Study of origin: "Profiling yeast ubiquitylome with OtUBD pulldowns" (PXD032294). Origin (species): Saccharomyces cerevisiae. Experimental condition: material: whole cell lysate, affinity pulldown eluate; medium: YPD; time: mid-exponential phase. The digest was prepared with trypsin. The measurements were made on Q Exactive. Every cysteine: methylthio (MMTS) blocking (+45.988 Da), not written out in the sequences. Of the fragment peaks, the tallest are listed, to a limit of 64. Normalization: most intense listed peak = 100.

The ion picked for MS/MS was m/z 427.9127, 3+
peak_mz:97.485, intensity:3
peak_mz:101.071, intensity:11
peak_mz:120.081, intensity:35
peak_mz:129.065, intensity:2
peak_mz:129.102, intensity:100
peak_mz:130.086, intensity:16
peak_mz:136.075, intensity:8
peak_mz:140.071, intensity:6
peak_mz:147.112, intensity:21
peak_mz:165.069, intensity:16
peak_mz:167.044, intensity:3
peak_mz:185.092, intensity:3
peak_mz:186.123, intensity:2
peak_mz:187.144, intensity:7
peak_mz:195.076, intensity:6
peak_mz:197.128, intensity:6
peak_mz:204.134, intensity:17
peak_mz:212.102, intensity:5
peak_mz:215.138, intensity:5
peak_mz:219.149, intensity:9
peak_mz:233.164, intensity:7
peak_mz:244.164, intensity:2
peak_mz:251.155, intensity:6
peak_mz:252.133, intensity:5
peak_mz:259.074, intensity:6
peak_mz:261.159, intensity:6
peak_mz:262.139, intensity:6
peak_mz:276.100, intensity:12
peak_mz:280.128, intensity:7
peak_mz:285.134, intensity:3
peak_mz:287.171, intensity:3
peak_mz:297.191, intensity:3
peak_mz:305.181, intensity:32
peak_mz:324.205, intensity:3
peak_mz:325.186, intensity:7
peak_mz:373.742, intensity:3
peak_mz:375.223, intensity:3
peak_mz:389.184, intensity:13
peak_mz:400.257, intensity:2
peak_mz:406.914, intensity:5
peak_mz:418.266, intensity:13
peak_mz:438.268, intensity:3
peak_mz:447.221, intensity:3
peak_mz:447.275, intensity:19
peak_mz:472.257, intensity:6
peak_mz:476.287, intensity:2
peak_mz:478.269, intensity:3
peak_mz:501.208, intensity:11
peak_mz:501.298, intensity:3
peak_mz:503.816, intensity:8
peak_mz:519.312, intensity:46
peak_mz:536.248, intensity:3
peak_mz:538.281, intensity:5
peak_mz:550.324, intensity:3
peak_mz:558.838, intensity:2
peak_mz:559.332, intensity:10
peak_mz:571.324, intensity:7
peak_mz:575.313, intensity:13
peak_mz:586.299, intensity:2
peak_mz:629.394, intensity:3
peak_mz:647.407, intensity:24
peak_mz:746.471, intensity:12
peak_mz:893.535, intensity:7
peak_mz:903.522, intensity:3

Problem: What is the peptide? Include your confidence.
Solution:
1. M[Oxidation]QIFVKTLTGK (0.99)

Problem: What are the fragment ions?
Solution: {"y1": 147.11, "y2": 204.13, "y3": 305.18, "y4": 418.27, "y5": 519.31, "y6": 647.41, "y6^2": 324.21, "y7": 746.47, "y7^2": 373.74, "y8": 893.54, "y8^2": 447.28, "y9^2": 503.82, "b2": 276.10, "b3": 389.18, "b4": 536.25, "y1-18": 129.10, "y1-17": 130.09, "y2-18": 186.12, "y3-18": 287.17, "y4-18": 400.26, "y5-18": 501.30, "y5-18^2": 251.16, "y6-18": 629.39, "y8-18^2": 438.27, "y10-18^2": 558.84, "y10-17^2": 559.33, "b2-64": 212.10, "b2-17": 259.07, "b3-64": 325.19, "b4-64": 472.26, "b5-64": 571.32, "internal TL-28": 187.14, "internal TL-18": 197.13, "internal TL": 215.14, "internal IF-28": 233.16, "internal IF": 261.16, "internal FVKT": 476.29, "immonium Q": 101.07, "immonium F": 120.08}

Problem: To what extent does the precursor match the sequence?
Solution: Calc. m/z 427.9127, error 0.0 ppm.

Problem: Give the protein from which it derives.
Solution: Ubiquitin-ribosomal protein eL40A fusion protein (RPL40A, P0CH08), residues 1 to 11 (other genes whose proteins hold it: 2).